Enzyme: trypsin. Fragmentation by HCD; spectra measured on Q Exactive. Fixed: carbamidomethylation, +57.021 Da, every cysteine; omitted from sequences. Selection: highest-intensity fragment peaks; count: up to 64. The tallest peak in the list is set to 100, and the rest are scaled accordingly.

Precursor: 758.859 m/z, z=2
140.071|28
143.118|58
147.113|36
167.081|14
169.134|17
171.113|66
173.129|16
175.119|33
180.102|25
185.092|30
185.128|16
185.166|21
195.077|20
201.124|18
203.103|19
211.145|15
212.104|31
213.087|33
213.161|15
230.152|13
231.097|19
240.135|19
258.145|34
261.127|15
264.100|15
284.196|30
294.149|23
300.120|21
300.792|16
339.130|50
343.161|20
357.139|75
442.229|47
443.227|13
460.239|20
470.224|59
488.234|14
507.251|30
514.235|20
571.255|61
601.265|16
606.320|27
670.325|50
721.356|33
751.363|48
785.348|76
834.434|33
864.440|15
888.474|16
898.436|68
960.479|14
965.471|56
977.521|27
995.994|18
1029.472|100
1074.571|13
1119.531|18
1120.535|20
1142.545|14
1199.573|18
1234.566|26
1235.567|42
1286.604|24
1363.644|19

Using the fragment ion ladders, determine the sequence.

Charge 2+ and m/z 758.859 put the neutral mass of the precursor at 1515.703 Da.

Start at 19.018 (water plus a proton) and follow the y series from the C-terminus:
y1 147.113: +128.095 = K
y2 294.149: +147.036 = M(+15.99)
y4 514.235: +220.086 = possibly G + Y (order not shown)
y5 571.255: +57.020 = G
y6 670.325: +99.070 = V
y7 785.348: +115.023 = D
y8 898.436: +113.088 = L/I
y9 1029.472: +131.036 = M
y10 1142.545: +113.073 = L/I
y11 1199.573: +57.028 = G
y12 1286.604: +87.031 = S
Difference between MH+ and the last y ion: 230.11 = possibly E + T, or M + V (order not shown)

b ions read from the N-terminal end; the starting point is a proton (1.007):
b2 231.097: +230.090 = possibly E + T, or M + V (order not shown)
b? 488.234: +257.137 = possibly E + K, or R + T (order not shown)

Combined: {230.090}SGLMLDVG{220.086}M[Oxidation]K. These steps give only the mass of each gap. I and L are not distinguished.

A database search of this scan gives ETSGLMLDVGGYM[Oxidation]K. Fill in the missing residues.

230.090 = ET (calculated 230.090)
220.086 = GY (calculated 220.085)
Total: 1515.695 Da calculated, 1515.703 Da from the precursor.

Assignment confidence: 99%
What each peak is:
147.113: y1+
203.103: a2+
213.087: b2-H2O+
230.152: y2-CH4SO+
231.097: b2+
240.135: int. SGL-H2O
258.145: int. SGL
294.149: y2+
300.120: b3-H2O+
357.139: b4-H2O+
460.239: a5+
470.224: b5-H2O+
488.234: b5+
514.235: y4+
571.255: y5+
601.265: b6-H2O+
606.320: y6-CH4SO+
670.325: y6+
785.348: y7+
834.434: y8-CH4SO+
898.436: y8+
965.471: y9-CH4SO+
1029.472: y9+
1142.545: y10+
1199.573: y11+
1286.604: y12+